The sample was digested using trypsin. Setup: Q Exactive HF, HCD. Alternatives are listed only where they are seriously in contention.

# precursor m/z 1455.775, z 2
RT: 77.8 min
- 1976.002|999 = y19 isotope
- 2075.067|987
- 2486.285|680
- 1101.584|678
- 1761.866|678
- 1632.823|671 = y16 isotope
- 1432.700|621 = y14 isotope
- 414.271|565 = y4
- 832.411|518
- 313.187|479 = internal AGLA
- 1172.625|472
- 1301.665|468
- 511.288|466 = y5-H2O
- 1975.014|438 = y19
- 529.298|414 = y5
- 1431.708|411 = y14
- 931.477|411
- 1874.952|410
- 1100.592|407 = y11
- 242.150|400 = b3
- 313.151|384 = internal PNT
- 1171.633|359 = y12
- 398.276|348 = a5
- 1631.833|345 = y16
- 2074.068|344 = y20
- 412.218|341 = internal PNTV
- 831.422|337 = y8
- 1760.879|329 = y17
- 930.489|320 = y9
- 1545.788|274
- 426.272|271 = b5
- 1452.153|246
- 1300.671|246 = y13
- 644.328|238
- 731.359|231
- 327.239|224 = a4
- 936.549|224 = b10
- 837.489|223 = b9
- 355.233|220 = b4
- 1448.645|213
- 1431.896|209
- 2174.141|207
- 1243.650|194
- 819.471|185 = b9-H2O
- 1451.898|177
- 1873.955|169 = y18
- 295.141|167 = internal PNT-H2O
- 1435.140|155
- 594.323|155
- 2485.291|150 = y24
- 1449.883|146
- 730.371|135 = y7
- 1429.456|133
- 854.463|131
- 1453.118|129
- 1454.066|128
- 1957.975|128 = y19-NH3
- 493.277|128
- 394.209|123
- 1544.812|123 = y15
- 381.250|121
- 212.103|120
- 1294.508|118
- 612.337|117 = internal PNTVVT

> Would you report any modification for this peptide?
No, none.

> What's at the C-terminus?
It is lysine (K).

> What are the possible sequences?
LAGLAPNTVVTLESLMEAGIVTSNDGPLK
Confidence: 0.99

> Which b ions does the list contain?
b3, b4, b5, b9 and b10.